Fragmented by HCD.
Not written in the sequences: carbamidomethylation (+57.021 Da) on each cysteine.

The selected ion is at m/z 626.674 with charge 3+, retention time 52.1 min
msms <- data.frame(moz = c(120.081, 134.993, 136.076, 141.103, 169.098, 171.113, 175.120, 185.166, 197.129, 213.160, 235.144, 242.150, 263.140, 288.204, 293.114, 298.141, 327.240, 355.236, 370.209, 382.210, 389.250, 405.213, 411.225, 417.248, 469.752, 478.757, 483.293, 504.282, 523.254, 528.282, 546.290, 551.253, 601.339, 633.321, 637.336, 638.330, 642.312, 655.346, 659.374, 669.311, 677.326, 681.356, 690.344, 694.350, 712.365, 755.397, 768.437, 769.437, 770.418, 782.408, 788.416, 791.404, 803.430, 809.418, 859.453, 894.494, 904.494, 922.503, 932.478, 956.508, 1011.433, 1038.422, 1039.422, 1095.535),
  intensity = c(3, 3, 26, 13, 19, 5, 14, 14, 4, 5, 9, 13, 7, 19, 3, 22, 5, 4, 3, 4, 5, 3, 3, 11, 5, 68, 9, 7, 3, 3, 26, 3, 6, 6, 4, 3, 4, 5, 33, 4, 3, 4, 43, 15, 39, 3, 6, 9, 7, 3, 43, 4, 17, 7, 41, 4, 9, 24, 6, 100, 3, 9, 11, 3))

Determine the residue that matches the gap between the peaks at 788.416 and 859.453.
Taking the difference yields 71.037, in agreement with alanine (A), residue mass 71.037.

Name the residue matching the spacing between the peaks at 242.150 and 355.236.
Delta = 113.086; match: leucine or isoleucine (L/I) (residue mass 113.084).

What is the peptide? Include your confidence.
LGALQGDGPLPAELEELR - 99%

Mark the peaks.
y8	956.508
y8 2+	478.757
y6	788.416
y7	859.453
b8	712.365
y5	659.374
y4	546.290
b10	922.503
int PAE	298.141
int PA	169.098
y2	288.204
b8-H2O	694.350
y1	175.120
int PA-CO	141.103
b3	242.150
y3	417.248
b10-H2O	904.494
b5	483.293
b9	809.418
b2	171.113
a4	327.240
b7	655.346
y8-H2O 2+	469.752
b7-H2O	637.336
int PAELEE	669.311
b4	355.236
b9-H2O	791.404
int GALQ	370.209
int LPAE	411.225
y4-H2O	528.282

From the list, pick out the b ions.
b2, b3, b4, b5, b7, b8, b9 and b10.

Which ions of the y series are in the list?
y1, y2, y3, y4, y5, y6, y7 and y8.